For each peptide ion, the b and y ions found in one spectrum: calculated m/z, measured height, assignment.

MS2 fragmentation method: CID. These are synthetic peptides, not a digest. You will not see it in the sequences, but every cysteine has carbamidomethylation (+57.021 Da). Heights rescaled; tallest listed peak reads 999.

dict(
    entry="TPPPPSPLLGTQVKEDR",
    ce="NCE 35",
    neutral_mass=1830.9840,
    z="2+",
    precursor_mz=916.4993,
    mz=[817.449, 865.975, 768.923, 720.396, 1633.891, 1536.838, 1255.700, 1439.785, 875.458, 900.519, 932.480],
    intensity=[999, 120, 110, 50, 50, 40, 30, 30, 10, 10, 10],
    annotation=["y15 2+", "y16 2+", "y14 2+", "y13 2+", "y15", "y14", "y11", "y13", "y7", "b9", "y8"]
)

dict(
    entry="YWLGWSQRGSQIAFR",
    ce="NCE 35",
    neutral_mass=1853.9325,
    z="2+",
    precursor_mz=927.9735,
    mz=[778.421, 1680.828, 350.150, 1077.526, 1462.723, 322.187, 1533.760, 634.367, 1349.639, 753.402, 696.860, 846.442, 1221.580, 506.309, 520.255, 721.399, 393.224, 668.349, 706.335, 1134.548, 1062.580, 575.310, 463.234, 531.794, 675.323, 793.367, 1392.713, 1505.797, 611.294, 731.865, 767.383, 1149.612, 1335.692, 467.764, 567.778, 840.918, 921.425, 934.522],
    intensity=[999, 780, 438, 356, 342, 301, 301, 260, 260, 233, 219, 219, 192, 164, 164, 164, 137, 110, 110, 110, 96, 82, 68, 68, 68, 68, 68, 68, 55, 55, 55, 55, 41, 27, 27, 27, 27, 14],
    annotation=["y7", "b14", "b2", "b8", "b12", "y2", "b13", "y5", "b11", "y13 2+", "y12 2+", "y14 2+", "b10", "y4", "b4", "y6", "y3", "y11 2+", "b5", "b9", "y9", "y10 2+", "b3", "y9 2+", "b11 2+", "b6", "y12", "y13", "b10 2+", "b12 2+", "b13 2+", "y10", "y11", "y8 2+", "b9 2+", "b14 2+", "b7", "y8"]
)

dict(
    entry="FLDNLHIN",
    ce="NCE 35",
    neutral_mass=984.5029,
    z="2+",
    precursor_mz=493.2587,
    mz=[725.358, 427.232, 261.160, 383.204, 370.690, 740.373, 610.331, 853.457, 376.187, 838.442, 603.314, 246.145, 419.725, 363.182],
    intensity=[999, 290, 270, 120, 100, 100, 90, 90, 70, 60, 40, 30, 30, 10],
    annotation=["y6", "b7 2+", "b2", "y3", "b6 2+", "b6", "y5", "b7", "b3", "y7", "b5", "y2", "y7 2+", "y6 2+"]
)

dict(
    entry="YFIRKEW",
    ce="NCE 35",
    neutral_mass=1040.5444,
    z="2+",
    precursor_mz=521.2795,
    mz=[419.235, 731.420, 837.462, 439.748, 708.419, 205.097, 618.336, 311.139, 462.235, 366.214, 580.324, 878.488, 424.223, 334.140, 354.713],
    intensity=[999, 965, 573, 539, 505, 247, 247, 225, 146, 135, 135, 101, 45, 34, 34],
    annotation=["b6 2+", "y5", "b6", "y6 2+", "b5", "y1", "y4", "b2", "y3", "y5 2+", "b4", "y6", "b3", "y2", "b5 2+"]
)

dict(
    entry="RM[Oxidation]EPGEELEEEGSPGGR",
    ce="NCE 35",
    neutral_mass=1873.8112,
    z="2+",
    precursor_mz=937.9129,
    mz=[1442.639, 530.239, 1345.558, 788.353, 659.311, 1030.480, 1216.515, 1159.523, 433.186, 1087.472, 386.215, 845.346, 716.303, 1489.611, 917.396, 1718.717, 1571.682, 1700.707, 473.247, 1402.579, 587.261, 721.823, 859.862, 1288.565, 304.144, 822.346, 850.857, 958.430, 289.162, 608.761, 644.786, 673.282, 701.793],
    intensity=[999, 779, 430, 410, 390, 310, 310, 290, 240, 200, 180, 170, 160, 130, 120, 110, 70, 70, 60, 60, 40, 40, 40, 40, 30, 30, 30, 30, 10, 10, 10, 10, 10],
    annotation=["y14", "b4", "b11", "y8", "y7", "y10", "b10", "y11", "b3", "b9", "y4", "b7", "b6", "b13", "y9", "y16", "y15", "b16", "y5", "b12", "b5", "y14 2+", "y16 2+", "y12", "b2", "b15 2+", "b16 2+", "b8", "y3", "b10 2+", "y12 2+", "b11 2+", "b12 2+"]
)

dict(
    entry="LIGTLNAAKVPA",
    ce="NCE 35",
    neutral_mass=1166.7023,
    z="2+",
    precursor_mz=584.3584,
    mz=[981.609, 187.108, 556.345, 539.835, 882.541, 941.541, 491.308, 670.388, 414.271, 485.308, 527.816, 286.176, 471.274, 498.329, 227.175, 385.245, 683.409, 754.446, 783.472, 441.774, 612.372, 884.520],
    intensity=[999, 240, 130, 120, 110, 70, 50, 50, 40, 40, 40, 30, 30, 30, 20, 20, 20, 20, 20, 10, 10, 10],
    annotation=["b10", "y2", "y6", "b11 2+", "b9", "y10", "b10 2+", "y7", "y4", "y5", "y11 2+", "y3", "y10 2+", "b5", "b2", "b4", "b7", "b8", "y8", "b9 2+", "b6", "y9"]
)

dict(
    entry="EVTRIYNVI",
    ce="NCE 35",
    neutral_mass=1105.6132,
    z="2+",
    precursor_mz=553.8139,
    mz=[488.267, 975.526, 876.457, 762.414, 508.277, 438.732, 345.213, 231.170, 599.351, 878.509, 229.118, 489.293, 330.166, 439.758, 486.267, 621.361],
    intensity=[999, 190, 140, 130, 90, 80, 60, 50, 50, 30, 20, 20, 10, 10, 10, 10],
    annotation=["b8 2+", "b8", "b7", "b6", "y4", "b7 2+", "y3", "y2", "b5", "y7", "b2", "y8 2+", "b3", "y7 2+", "b4", "y5"]
)

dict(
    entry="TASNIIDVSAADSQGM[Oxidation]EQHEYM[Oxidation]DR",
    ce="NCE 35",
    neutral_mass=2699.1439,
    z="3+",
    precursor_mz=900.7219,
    mz=[1107.457, 1050.915, 943.868, 864.833, 993.402, 1264.537, 1163.999, 829.315, 487.251, 771.801, 1221.021, 814.430, 994.405, 866.346, 600.245, 664.256, 715.362, 729.287, 1043.537, 1123.447, 972.500, 1158.564],
    intensity=[999, 500, 470, 180, 160, 130, 110, 90, 80, 80, 70, 60, 60, 50, 30, 20, 20, 20, 20, 20, 10, 10],
    annotation=["y19 2+", "y18 2+", "y16 2+", "y14 2+", "y17 2+", "y22 2+", "y20 2+", "y13 2+", "b5", "y12 2+", "y21 2+", "b8", "y7", "y6", "y4", "y10 2+", "b7", "y5", "b11", "y8", "b10", "b12"]
)

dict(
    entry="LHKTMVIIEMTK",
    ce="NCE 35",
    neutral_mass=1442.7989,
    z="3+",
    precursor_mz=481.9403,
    mz=[621.328, 734.412, 508.244, 412.247, 597.335, 355.705, 665.865, 710.402, 367.709, 251.150, 379.201, 468.789, 311.167, 598.830, 823.486, 611.333, 533.310, 833.480, 248.160, 417.244, 649.354, 147.113, 306.170, 1065.568],
    intensity=[999, 500, 430, 370, 360, 340, 290, 240, 200, 170, 160, 160, 120, 120, 100, 90, 60, 50, 40, 40, 40, 30, 20, 20],
    annotation=["y5", "y6", "y4", "b7 2+", "y10 2+", "b6 2+", "y11 2+", "b6", "y6 2+", "b2", "y3", "b8 2+", "y5 2+", "b10 2+", "b7", "b5", "b9 2+", "y7", "y2", "y7 2+", "b11 2+", "y1", "b5 2+", "y9"]
)

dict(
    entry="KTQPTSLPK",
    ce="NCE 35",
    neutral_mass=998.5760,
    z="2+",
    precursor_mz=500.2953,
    mz=[642.382, 871.488, 756.425, 244.166, 853.478, 436.248, 643.341, 770.441, 427.243, 444.282, 556.309, 358.208, 385.724, 147.113, 228.134, 230.150, 322.174, 378.716, 455.261, 545.329, 357.250, 222.644],
    intensity=[999, 599, 549, 400, 390, 360, 300, 180, 160, 120, 110, 100, 90, 80, 70, 70, 70, 70, 60, 60, 30, 20],
    annotation=["y6", "y8", "b7", "y2", "b8", "y8 2+", "b6", "y7", "b8 2+", "y4", "b5", "b3", "y7 2+", "y1", "b4 2+", "b2", "b6 2+", "b7 2+", "b4", "y5", "y3", "y4 2+"]
)

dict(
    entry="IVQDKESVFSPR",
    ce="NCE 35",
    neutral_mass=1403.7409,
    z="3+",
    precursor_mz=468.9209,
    mz=[596.801, 506.272, 450.245, 646.336, 213.160, 359.204, 253.640, 532.772, 523.779, 899.483, 272.172, 341.218, 800.415, 303.174, 400.711, 175.119, 411.211, 456.245, 567.295, 605.341, 346.690, 357.195, 475.259, 584.340, 615.822, 692.373, 713.383],
    intensity=[999, 549, 330, 210, 200, 190, 150, 150, 90, 80, 60, 60, 60, 40, 40, 30, 30, 30, 30, 30, 20, 20, 20, 20, 20, 20, 20],
    annotation=["y10 2+", "y4", "b8 2+", "y11 2+", "b2", "y3", "y4 2+", "y9 2+", "b9 2+", "b8", "y2", "b3", "b7", "y5 2+", "b7 2+", "y1", "y7 2+", "b4", "b10 2+", "y5", "y6 2+", "b6 2+", "y8 2+", "b5", "b11 2+", "y6", "b6"]
)